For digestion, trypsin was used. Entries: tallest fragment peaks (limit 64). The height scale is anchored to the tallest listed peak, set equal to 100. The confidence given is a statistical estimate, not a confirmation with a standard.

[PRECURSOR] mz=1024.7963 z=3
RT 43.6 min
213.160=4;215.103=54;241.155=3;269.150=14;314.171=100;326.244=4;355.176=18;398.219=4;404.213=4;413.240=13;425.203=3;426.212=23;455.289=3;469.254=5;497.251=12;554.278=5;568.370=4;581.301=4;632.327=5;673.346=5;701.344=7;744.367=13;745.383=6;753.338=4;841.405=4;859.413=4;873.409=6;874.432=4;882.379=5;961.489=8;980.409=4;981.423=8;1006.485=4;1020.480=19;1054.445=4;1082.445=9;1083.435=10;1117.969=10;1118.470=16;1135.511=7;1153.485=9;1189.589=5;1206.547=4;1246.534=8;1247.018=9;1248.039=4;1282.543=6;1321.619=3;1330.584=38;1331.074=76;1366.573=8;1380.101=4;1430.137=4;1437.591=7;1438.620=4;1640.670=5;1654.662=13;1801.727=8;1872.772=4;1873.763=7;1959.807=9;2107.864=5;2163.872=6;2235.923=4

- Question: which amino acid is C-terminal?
  K (lysine).

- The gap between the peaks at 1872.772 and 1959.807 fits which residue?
  A residue mass of 87.032, that of serine (S), matches the observed gap of 87.035.

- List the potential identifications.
  DVVVPAWAAGFSAFGC(cam)AC(cam)ADFEYRYDK [99%]

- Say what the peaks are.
  215.103,b2
314.171,b3
355.176,internal PAW
413.240,b4
425.203,y3
426.212,internal PAWA
497.251,internal PAWAA
581.301,y4
744.367,y5
873.409,y6
980.409,y16++
1020.480,y7
1082.445,y18++
1117.969,y19++
1118.470,y8-NH3
1135.511,y8
1153.485,y20++
1206.547,y9
1246.534,y21++
1330.584,y23++
1331.074,y23++ 13C
1366.573,y10
1380.101,y24++
1437.591,y11
1654.662,y13
1801.727,y14
1872.772,y15
1873.763,y15 13C
1959.807,y16
2163.872,y18

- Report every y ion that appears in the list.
  y3, y4, y5, y6, y7, y8, y9, y10, y11, y13, y14, y15, y16, y18, y19, y20, y21, y23 and y24.

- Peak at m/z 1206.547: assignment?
  Assignment for m/z 1206.547: y9, i.e. the last 9 residues (ADFEYRYDK), charge 1+.